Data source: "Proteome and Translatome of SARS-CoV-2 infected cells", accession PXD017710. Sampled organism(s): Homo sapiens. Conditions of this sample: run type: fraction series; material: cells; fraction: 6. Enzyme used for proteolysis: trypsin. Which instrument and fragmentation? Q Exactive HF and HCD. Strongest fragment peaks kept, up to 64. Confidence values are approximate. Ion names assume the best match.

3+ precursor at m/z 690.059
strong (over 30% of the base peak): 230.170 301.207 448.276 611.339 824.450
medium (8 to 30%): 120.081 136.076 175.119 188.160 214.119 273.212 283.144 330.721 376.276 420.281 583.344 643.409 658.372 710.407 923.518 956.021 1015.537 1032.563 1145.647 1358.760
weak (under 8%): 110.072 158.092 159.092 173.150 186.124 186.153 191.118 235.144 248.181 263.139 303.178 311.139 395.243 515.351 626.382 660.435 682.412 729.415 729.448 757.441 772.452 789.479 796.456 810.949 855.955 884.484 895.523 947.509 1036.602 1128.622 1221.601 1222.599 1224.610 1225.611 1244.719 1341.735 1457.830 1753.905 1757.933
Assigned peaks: 120.081 [F immonium]; 136.076 [Y immonium]; 186.124 [int. VN-CO]; 214.119 [int. VN]; 230.170 [cleaved tag]; 235.144 [int. YV-CO]; 263.139 [int. YV]; 273.212 [a1]; 283.144 [int. FY-CO]; 301.207 [b1]; 311.139 [int. FY]; 330.721 [y3 2+]; 376.276 [y1]; 395.243 [y4 2+]; 420.281 [a2]; 448.276 [b2]; 515.351 [y2-NH3]; 583.344 [a3]; 611.339 [b3]; 643.409 [y3-NH3]; 660.435 [y3]; 682.412 [a4]; 710.407 [b4]; 729.415 [y10 2+]; 772.452 [y4-NH3]; 789.479 [y4]; 796.456 [a5]; 810.949 [y11 2+]; 824.450 [b5]; 884.484 [y12 2+]; 895.523 [a6]; 923.518 [b6]; 1015.537 [y6-NH3]; 1032.563 [y6]; 1036.602 [b7]; 1128.622 [y7-NH3]; 1145.647 [y7]; 1244.719 [y8]; 1341.735 [y9-NH3]; 1358.760 [y9]; 1457.830 [y10]
Proposed peptides: {"[+229.1629]-AFYVNVLNEEQRK[+229.1629]": "99%"}
Modifications: a TMT 6/10/11-plex tag on the N-terminus and a TMT 6/10/11-plex tag on K13
Elemental formula: C88[13C]8H152N22[15N]2O26
Theoretical neutral mass: 2067.1519 Da
Matched intensity: 82%
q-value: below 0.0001
Taxon: Homo sapiens
Residues whose order the peaks leave open: N8-E9, Q11-R12